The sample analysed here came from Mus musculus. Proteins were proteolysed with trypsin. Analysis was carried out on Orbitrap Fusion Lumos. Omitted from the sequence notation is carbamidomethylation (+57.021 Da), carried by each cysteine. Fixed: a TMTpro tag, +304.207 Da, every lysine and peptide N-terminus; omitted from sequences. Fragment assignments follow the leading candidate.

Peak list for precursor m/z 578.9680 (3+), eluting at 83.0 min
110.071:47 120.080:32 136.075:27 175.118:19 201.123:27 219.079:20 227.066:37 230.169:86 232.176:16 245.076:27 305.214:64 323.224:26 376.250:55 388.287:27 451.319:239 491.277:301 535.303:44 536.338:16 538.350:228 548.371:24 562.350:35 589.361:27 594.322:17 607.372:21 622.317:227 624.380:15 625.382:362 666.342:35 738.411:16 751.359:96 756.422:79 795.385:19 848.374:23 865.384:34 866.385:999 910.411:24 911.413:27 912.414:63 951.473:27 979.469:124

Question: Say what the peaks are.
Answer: 219.079 (int MS); 227.066 (int ED-H2O); 245.076 (int ED); 305.214 (cleaved tag); 376.250 (b1+); 451.319 (y1+); 491.277 (b2+); 538.350 (y2+); 594.322 (a3+); 607.372 (y3-H2O+); 622.317 (b3+); 625.382 (y3+); 738.411 (y4-H2O+); 751.359 (b4+); 756.422 (y4+); 848.374 (b5-H2O+); 866.385 (b5+); 951.473 (a6+); 979.469 (b6+)

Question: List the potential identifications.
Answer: ADMEDLMSSK
Estimated confidence: very strong, 99%

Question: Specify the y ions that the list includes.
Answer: y1, y2, y3 and y4.